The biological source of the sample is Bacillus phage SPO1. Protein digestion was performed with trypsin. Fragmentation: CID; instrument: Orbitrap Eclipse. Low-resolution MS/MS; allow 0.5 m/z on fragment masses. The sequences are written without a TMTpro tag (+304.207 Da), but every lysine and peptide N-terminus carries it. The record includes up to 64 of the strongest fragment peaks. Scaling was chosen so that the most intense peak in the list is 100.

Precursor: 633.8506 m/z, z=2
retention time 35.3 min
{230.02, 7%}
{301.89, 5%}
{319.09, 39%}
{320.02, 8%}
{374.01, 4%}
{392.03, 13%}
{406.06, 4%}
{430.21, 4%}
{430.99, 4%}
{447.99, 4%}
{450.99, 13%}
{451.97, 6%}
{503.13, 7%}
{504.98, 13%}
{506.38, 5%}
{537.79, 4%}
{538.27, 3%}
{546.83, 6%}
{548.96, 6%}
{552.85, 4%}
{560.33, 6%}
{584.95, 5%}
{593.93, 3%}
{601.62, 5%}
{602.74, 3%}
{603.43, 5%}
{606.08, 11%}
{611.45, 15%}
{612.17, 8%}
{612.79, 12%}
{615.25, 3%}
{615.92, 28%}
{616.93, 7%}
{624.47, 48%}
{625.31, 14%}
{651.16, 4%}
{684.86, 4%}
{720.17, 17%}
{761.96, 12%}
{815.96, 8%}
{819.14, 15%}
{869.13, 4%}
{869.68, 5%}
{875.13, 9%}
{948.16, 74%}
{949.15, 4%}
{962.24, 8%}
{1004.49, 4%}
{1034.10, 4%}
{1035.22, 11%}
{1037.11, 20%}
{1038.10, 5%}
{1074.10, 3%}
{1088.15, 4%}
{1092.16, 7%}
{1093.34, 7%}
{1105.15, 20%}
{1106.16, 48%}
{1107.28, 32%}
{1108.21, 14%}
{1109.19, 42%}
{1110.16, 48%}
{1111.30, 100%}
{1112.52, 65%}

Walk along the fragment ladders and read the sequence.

Precursor m/z 633.8506, charge 2+, neutral mass 1265.687 Da.

y series, read from the C-terminus, beginning at water plus a proton (19.018):
y(n) 447.99: +428.97 = an unresolved gap
y(n) 761.96: +313.97 = a mass that would fit Q + W
y(n) 875.13: +113.17 = L/I
From the final y ion to the whole peptide (MH+): 391.56 = S with the terminal +304.21

Take a proton (1.007) as the start and read the b series from the N-terminus:
b1 392.03: +391.02 = S with the terminal +304.21
b2 504.98: +112.95 = L/I
b3 606.08: +101.10 = T
b4 720.17: +114.09 = N
b5 819.14: +98.97 = V
b6 948.16: +129.02 = E
b7 1035.22: +87.06 = S
b8 1092.16: +56.94 = G
Spacing between the final b ion and MH+ minus water: 156.52 = R

The match is the peptide SITNVESGR. Its calculated mass is 1265.690 Da. Telling L from I takes more than these masses.

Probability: 99%
What each peak is:
301.89 → y3-NH3
392.03 → b1
447.99 → y4
504.98 → b2
606.08 → b3
624.47 → parent-H2O^2
720.17 → b4
761.96 → y7
819.14 → b5
875.13 → y8
948.16 → b6
949.15 → b6 iso1
1035.22 → b7
1092.16 → b8